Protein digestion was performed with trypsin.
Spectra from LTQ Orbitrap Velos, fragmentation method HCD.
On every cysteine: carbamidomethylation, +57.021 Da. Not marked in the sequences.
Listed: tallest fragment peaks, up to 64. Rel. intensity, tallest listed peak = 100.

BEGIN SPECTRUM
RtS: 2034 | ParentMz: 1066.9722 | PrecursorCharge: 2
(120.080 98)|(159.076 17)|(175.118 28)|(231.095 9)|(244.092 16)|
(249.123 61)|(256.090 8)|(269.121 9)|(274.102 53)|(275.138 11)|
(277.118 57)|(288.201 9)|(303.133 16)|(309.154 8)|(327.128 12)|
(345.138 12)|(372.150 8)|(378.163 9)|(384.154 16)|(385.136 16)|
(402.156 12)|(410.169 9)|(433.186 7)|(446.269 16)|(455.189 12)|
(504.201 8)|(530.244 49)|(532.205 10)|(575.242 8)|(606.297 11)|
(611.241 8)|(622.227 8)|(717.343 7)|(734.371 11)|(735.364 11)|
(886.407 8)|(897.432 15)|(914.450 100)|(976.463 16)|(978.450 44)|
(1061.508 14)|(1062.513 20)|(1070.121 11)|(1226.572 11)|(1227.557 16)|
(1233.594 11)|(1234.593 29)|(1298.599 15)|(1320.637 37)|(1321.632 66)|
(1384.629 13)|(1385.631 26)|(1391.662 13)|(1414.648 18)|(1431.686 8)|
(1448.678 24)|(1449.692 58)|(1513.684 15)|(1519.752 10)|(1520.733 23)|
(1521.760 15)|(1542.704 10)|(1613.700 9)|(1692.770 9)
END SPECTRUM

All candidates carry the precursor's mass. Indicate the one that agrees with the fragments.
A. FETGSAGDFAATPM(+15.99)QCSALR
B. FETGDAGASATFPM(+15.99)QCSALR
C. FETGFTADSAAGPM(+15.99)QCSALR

Answer: B
Totals of matched b and y ions: 8 for A, 10 for B and 8 for C.

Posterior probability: 98%
Fragment annotation:
175.118: y1 +R
288.201: y2 +L
446.269: y4 +SA
606.297: y5 +C
734.371: y6 +Q
978.450: y8 +PM(+15.99)
1226.572: y10 +TF
1384.629: y12 +SA
277.118: b2 +FE
378.163: b3 +T
717.343: y6-NH3
914.450: y8-CH4SO
1233.594: y11-CH4SO
1320.637: y12-CH4SO
1391.662: y13-CH4SO
532.205: b5-H2O
249.123: a2
244.092: int(GDA)
256.090: int(TGD-H2O)
274.102: int(TGD)
345.138: int(TGDA)
120.080: immonium F